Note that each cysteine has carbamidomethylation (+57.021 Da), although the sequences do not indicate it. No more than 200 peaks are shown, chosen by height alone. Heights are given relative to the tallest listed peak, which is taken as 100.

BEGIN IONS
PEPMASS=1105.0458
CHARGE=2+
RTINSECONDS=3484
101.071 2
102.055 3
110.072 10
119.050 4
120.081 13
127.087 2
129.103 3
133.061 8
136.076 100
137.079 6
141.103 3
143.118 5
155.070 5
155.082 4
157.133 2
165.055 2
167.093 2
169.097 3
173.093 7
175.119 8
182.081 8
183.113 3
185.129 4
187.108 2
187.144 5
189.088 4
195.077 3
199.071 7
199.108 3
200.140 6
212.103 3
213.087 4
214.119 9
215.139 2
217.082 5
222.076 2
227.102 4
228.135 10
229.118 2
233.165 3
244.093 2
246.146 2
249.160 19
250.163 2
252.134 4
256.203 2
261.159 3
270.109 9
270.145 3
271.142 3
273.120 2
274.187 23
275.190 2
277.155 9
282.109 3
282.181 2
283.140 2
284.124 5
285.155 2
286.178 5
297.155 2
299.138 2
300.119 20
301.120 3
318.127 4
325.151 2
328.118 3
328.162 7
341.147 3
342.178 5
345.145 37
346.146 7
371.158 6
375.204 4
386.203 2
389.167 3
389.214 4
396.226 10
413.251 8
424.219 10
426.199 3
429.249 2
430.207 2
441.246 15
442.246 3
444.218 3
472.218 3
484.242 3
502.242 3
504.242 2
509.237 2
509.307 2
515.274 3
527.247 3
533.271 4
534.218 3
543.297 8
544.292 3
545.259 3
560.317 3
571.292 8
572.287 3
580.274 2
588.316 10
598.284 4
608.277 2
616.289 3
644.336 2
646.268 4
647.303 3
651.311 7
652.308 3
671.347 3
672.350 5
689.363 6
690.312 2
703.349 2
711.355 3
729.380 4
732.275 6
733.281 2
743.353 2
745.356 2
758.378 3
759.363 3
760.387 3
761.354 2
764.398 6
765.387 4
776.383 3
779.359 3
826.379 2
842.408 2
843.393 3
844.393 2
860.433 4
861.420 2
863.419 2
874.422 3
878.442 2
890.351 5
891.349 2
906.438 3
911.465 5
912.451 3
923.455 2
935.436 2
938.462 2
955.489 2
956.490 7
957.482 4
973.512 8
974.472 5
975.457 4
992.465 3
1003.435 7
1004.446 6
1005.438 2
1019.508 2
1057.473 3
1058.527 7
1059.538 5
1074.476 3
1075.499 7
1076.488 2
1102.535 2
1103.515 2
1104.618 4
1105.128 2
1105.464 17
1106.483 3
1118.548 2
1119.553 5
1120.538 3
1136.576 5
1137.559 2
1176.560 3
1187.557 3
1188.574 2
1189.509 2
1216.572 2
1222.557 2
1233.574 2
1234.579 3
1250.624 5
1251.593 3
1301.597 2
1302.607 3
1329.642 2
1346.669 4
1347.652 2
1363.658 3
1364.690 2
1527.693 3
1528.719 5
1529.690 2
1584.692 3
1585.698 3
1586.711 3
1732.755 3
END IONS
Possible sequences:
#1 GGVNLFTGNLYGGLSETALYY (0.99)
Modifications: none; Precursor mass error: +1.4 ppm; Explained intensity: 35%; Bond coverage: 12 of 20; Neutral mass: 2208.077 Da
Assigned peaks: {"102.055": "imm. E", "120.081": "imm. F", "136.076": "imm. Y", "137.079": "imm. Y iso1", "182.081": "y1", "214.119": "b3", "228.135": "internal-GGL", "271.142": "internal-GVN", "273.120": "internal-TGN", "285.155": "internal-GNL", "286.178": "internal-TAL", "328.162": "b4", "345.145": "y2", "346.146": "y2 iso1", "375.204": "internal-NLF", "386.203": "internal-TGNL", "389.167": "internal-SETA", "413.251": "a5", "424.219": "b5-NH3", "441.246": "b5", "442.246": "b5 iso1", "560.317": "a6", "571.292": "b6-NH3", "588.316": "b6", "671.347": "b7-H2O", "689.363": "b7", "759.363": "y6", "843.393": "b9-NH3", "844.393": "b9-NH3 iso1", "860.433": "b9", "956.490": "b10-NH3", "973.512": "b10", "1119.553": "b11-NH3", "1136.576": "b11", "1250.624": "b13", "1346.669": "b14-NH3"}

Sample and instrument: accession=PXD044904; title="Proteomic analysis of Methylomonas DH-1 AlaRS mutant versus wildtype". In terms of species, the sample is from Methylomonas sp. The study asks why a single-point mutation (L219M) in alanyl-tRNA synthetase raises lactate tolerance in the methanotroph Methylomonas sp. DH-1. Whole-cell proteomes of strains carrying wild-type AlaRS or AlaRS L219M were compared under normal growth and lactate stress. Sample details: strain: DH-1; material: cells; medium: nitrate mineral salts medium with 20% methane. The digest was prepared with trypsin. Spectra were acquired by HCD fragmentation; the instrument was Q Exactive Plus.